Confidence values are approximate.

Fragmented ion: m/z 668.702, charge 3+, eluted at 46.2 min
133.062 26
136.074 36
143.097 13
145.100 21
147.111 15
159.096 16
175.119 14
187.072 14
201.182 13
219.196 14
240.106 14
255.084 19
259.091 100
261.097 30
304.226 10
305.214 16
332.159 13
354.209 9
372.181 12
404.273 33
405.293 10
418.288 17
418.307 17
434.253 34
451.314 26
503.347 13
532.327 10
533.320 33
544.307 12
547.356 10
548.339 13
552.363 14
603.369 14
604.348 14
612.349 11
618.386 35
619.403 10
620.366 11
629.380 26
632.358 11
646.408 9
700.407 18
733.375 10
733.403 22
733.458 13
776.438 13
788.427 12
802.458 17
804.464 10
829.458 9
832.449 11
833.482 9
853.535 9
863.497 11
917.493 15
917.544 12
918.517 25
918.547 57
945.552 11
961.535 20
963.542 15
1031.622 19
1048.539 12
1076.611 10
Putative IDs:
- [iTRAQ8plex]-LDAEVLTEEAPPLFR (high, 90%)
Cleavages seen: 8 of 14
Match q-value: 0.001
Precursor neutral mass: 2003.084 Da
Residues whose order the peaks leave open: L1-D2, A3-E4, V5-L6, T7-E8, P12-F14
Matched peaks: b2 (533.320) | y5 (629.380) | b4 (733.403) | y6 (700.407) | intact tag (305.214) | y1 (175.119) | b6 (945.552) | y5-NH3 (612.349) | y4 (532.327) | y7 (829.458)

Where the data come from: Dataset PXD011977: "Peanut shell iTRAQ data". The sample is from Arachis hypogaea. The sample: run type: fraction series; material: shell; extract: high-pH reversed-phase peptide fraction; itraq channels: mixed treatment conditions. The protein sample was treated with trypsin for digestion. Acquisition was done on TripleTOF 5600.